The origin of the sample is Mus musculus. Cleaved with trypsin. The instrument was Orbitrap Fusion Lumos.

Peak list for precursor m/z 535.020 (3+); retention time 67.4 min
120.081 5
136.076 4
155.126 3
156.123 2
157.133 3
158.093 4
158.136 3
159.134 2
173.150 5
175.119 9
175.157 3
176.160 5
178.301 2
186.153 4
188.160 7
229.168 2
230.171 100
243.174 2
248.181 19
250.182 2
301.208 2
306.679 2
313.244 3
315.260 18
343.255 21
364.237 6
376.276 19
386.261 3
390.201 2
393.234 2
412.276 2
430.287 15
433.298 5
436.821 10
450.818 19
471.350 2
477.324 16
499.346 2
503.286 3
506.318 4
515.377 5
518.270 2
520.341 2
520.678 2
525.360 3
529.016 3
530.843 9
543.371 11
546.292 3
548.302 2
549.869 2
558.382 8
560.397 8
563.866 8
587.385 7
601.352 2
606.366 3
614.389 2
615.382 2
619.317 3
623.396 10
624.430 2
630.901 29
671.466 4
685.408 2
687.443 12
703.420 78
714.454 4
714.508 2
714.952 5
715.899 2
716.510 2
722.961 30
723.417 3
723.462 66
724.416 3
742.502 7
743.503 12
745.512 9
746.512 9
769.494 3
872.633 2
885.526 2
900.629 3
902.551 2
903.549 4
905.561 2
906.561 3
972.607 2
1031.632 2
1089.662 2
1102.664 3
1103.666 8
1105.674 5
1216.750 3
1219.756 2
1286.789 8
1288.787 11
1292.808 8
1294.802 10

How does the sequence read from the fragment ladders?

The precursor sits at m/z 535.020 with charge 3+, so the neutral mass is 1602.038 Da.

y series, read from the C-terminus, starting from water plus a proton (19.018):
y1 376.276: +357.258 = K(+229.16)
y2 477.324: +101.048 = T
y3 606.366: +129.042 = E
y4 703.420: +97.054 = P
Between the last y ion and the whole peptide (MH+): 899.63 = a gap, not read here

b-ion series, N-terminus onward, starting at 1.007 (a proton):
b1 343.255: +342.248 = L/I with the terminal +229.16
b2 430.287: +87.032 = S
b3 543.371: +113.084 = L/I
b4 900.629: +357.258 = K(+229.16)

[+229.1629]-ISLK[+229.1629]PETK[+229.1629] is the matched peptide, and its calculated mass is 1602.032 Da. The mass differences alone cannot distinguish L from I.

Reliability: 99%
Annotation: 376.276 (y1 +K[+229.1629]); 477.324 (y2 +T); 606.366 (y3 +E); 703.420 (y4 +P); 530.843 (y5^2+ +K[+229.1629]); 587.385 (y6^2+ +L); 630.901 (y7^2+ +S); 343.255 (b1 +[+229.1629]-I); 430.287 (b2 +S); 543.371 (b3 +L); 900.629 (b4 +K[+229.1629]); 450.818 (b4^2+); 499.346 (b5^2+ +P); 563.866 (b6^2+ +E); 614.389 (b7^2+ +T); 685.408 (y4-H2O); 412.276 (b2-H2O); 525.360 (b3-H2O); 315.260 (a1); 515.377 (a3); 872.633 (a4); 529.016 (precursor-H2O^3+); 558.382 (int. SLK[+229.1629]); 230.171 (cleaved tag)